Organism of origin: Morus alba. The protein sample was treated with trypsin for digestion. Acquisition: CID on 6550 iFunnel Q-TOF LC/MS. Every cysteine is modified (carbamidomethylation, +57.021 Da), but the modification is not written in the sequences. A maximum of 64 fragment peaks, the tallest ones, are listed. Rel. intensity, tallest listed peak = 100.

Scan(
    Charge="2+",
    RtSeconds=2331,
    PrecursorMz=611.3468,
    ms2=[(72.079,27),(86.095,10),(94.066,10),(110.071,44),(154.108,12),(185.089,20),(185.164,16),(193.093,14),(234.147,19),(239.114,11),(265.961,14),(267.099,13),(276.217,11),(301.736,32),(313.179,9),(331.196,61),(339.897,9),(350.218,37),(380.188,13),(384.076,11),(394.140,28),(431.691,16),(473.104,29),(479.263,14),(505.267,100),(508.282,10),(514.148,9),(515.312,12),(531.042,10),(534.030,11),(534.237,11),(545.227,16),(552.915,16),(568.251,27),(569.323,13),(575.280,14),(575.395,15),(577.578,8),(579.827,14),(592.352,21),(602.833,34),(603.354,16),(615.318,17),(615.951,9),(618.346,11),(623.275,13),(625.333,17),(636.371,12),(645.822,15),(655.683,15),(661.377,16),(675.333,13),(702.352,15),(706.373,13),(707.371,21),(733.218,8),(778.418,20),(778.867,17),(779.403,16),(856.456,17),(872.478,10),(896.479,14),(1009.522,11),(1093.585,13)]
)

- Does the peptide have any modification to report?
  No modifications to list.

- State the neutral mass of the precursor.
  (m/z − 1.00728) × 2 = 1220.679 Da.

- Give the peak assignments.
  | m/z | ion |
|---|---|
| 234.147 | y2 +SK |
| 331.196 | y3 +P |
| 515.312 | y5 +AL |
| 872.478 | y8 +ELD |
| 1009.522 | y9 +H |
| 505.267 | y9^2 |
| 350.218 | b3 +VLH |
| 479.263 | b4 +E |
| 592.352 | b5 +L |
| 707.371 | b6 +D |
| 778.418 | b7 +A |
| 185.164 | a2 |
| 602.833 | prec-17^2 |
| 72.079 | imm(V) |
| 86.095 | imm(L/I) |
| 110.071 | imm(H) |

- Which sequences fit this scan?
  #1 VLHELDALPSK (confident)